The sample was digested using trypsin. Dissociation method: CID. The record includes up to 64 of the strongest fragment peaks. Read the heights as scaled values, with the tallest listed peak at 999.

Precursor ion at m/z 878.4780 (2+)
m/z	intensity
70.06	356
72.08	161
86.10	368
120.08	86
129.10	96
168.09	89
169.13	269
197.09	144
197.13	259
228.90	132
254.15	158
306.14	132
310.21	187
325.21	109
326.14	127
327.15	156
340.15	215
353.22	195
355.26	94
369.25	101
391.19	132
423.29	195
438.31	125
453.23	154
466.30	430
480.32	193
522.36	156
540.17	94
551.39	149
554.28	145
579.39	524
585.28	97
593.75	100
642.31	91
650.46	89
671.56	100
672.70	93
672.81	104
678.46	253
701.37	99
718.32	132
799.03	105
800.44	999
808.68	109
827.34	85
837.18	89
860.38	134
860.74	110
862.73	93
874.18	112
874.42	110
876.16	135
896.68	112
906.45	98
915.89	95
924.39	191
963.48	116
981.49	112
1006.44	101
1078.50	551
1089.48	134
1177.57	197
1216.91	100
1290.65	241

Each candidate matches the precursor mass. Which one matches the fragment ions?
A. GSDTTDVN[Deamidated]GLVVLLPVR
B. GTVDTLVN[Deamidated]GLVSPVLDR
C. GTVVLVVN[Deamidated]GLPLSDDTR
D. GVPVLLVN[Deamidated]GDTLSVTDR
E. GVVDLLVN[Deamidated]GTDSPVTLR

Choice D (GVPVLLVN[Deamidated]GDTLSVTDR). In terms of matched b and y ions, the counts are 0 for A, 0 for B, 1 for C, 12 for D and 1 for E.

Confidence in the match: 0.98
Annotation:
- 70.06: immonium P
- 72.08: immonium V
- 86.10: immonium L/I
- 254.15: b3
- 310.21: internal-PVL
- 353.22: b4
- 391.19: y3
- 423.29: internal-PVLL
- 438.31: a5
- 466.30: b5
- 522.36: internal-PVLLV
- 551.39: a6
- 579.39: b6
- 650.46: a7
- 678.46: b7
- 800.44: y15(2+)
- 906.45: y8
- 963.48: y9
- 1078.50: y10
- 1177.57: y11
- 1290.65: y12